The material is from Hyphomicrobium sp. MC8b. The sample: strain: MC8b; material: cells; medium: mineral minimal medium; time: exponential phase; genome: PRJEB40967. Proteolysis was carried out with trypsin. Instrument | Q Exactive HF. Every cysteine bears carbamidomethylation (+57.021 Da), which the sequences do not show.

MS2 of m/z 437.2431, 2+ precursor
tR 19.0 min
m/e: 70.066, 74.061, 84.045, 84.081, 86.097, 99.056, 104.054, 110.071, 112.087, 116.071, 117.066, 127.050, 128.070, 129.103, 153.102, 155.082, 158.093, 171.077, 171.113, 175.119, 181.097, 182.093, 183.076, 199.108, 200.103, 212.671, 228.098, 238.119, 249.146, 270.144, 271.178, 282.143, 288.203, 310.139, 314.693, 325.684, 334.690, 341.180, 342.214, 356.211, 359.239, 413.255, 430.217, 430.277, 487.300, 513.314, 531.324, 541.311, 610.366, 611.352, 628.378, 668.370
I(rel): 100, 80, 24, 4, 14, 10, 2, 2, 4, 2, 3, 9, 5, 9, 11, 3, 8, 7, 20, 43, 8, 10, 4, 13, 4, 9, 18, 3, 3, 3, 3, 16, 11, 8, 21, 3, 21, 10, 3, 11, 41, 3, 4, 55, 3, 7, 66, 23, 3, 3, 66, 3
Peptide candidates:
#1 GSTPTAALR - 99%
Chemical formula: C36H64N12O13
Calculated monoisotopic mass: 872.4716 Da
Error: +0.1 ppm
Cleavages seen: 6 of 8
Protein match: Succinate dehydrogenase flavoprotein subunit (SAMN04488557_3287, A0A1I7NSN5)
Peaks accounted for:
immonium P 70.066
immonium T 74.061
immonium L/I 86.097
immonium R-NH3 112.087
a2 117.066
b2-H2O 127.050
y1-NH3 158.093
int(TP-CO) 171.113
y1 175.119
int(TP-H2O) 181.097
int(TP) 199.108
b3-H2O 228.098
int(PTA) 270.144
y2-NH3 271.178
y2 288.203
y6++ 314.693
int(PTAA) 341.180
y3-NH3 342.214
y7-H2O++ 356.211
y3 359.239
y4-NH3 413.255
y4 430.277
y5-H2O 513.314
y5 531.324
y6-H2O 610.366
y6-NH3 611.352
y6 628.378